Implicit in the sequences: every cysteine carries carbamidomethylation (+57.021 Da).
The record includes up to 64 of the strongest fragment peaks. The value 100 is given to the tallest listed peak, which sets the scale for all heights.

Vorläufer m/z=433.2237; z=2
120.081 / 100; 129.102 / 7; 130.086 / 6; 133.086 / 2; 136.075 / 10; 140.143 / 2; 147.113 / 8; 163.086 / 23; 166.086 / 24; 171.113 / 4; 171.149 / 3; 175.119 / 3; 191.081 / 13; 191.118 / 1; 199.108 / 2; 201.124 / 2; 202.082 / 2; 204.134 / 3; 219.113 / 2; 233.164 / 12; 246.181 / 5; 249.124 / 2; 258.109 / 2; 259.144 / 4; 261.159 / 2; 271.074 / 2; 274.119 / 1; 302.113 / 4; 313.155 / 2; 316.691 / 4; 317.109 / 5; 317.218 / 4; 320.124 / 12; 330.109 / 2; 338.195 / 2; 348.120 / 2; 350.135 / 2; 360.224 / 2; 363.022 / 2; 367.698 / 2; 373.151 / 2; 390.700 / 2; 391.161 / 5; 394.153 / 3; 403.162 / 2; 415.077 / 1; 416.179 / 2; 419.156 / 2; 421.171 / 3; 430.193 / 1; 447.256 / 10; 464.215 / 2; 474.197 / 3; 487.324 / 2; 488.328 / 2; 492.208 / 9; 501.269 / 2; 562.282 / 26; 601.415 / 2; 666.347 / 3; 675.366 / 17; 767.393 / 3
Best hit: DKM[Oxidation]TGIGK
Confidence: 0.35
Other candidates: KM[Dioxidation]AENIK, 0.15
Precursor neutral mass: 864.433 Da
Labelled peaks under the best match: {"y1-H2O": 129.102, "y1-NH3": 130.086, "y1": 147.113, "y2": 204.134, "y3": 317.218, "b3-H2O": 373.151, "b3": 391.161, "a4": 464.215, "b4-H2O": 474.197, "b4": 492.208}

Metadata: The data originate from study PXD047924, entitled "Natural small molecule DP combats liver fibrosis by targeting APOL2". The sample comes from Homo sapiens. Experimental condition: strain: LX-2; material: hepatic stellate cells (live-cell labeling); comparison: 20 µM DP-PT probe versus 20 µM DP-PT probe plus 100 µM DP. The proteins underwent trypsin digestion. Instrument: Q Exactive (fragmentation by HCD).